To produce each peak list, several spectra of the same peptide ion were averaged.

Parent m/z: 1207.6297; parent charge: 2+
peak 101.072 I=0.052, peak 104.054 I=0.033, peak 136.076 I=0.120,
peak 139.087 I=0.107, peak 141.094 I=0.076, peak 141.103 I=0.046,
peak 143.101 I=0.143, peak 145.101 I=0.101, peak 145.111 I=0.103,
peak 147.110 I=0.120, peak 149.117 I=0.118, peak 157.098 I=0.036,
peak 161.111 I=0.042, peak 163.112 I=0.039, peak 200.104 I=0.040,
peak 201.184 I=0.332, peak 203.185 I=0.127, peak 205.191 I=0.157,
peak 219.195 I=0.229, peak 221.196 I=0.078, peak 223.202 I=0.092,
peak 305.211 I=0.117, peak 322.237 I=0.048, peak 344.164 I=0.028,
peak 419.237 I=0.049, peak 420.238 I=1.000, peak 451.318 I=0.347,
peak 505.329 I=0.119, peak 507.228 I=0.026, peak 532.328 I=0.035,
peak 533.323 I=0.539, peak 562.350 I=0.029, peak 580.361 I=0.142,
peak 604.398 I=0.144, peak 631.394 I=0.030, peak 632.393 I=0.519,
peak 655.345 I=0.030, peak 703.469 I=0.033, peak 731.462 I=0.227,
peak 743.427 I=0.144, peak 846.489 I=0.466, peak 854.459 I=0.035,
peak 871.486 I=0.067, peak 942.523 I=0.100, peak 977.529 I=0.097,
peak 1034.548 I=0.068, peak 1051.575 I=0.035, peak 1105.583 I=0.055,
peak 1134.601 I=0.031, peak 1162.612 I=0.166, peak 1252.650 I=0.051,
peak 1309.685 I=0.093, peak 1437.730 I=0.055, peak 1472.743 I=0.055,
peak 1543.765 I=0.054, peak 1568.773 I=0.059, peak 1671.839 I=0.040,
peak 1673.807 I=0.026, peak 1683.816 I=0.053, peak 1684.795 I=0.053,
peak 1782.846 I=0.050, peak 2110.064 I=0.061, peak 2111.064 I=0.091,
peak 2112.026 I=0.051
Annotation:
m/z 451.318: y1 +K[iTRAQ8plex]
m/z 580.361: y2 +E
m/z 743.427: y3 +Y
m/z 871.486: y4 +Q
m/z 942.523: y5 +A
m/z 1105.583: y6 +Y
m/z 1252.650: y7 +F
m/z 1437.730: y9 +GQ
m/z 1568.773: y10 +M
m/z 1683.816: y11 +D
m/z 1782.846: y12 +V
m/z 420.238: b1 +[iTRAQ8plex]-D
m/z 533.323: b2 +L
m/z 632.393: b3 +V
m/z 731.462: b4 +V
m/z 846.489: b5 +D
m/z 977.529: b6 +M
m/z 1034.548: b7 +G
m/z 1162.612: b8 +Q
m/z 1309.685: b9 +F
m/z 1472.743: b10 +Y
m/z 1543.765: b11 +A
m/z 1671.839: b12 +Q
m/z 562.350: y2-H2O
m/z 854.459: y4-NH3
m/z 505.329: a2
m/z 604.398: a3
m/z 703.469: a4
m/z 1134.601: a8
m/z 200.104: int AQ
m/z 101.072: imm(Q)
m/z 104.054: imm(M)
m/z 136.076: imm(Y)
m/z 305.211: tag ion
m/z 1684.795: y11 isotope
Peptide call: [iTRAQ8plex]-DLVVDMGQFYAQYEK[iTRAQ8plex]
Estimated confidence: 99%
Modifications: an iTRAQ 8-plex tag on the N-terminus and an iTRAQ 8-plex tag on K15 | Molecular formula: C96[13C]14H168N24[15N]2O32S | From protein: Succinate dehydrogenase iron-sulfur subunit (sdhB, P07014) | Protein's organism: Escherichia coli | Residues whose order the peaks leave open: none

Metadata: The sample under study is from Escherichia coli. Frag. method: HCD.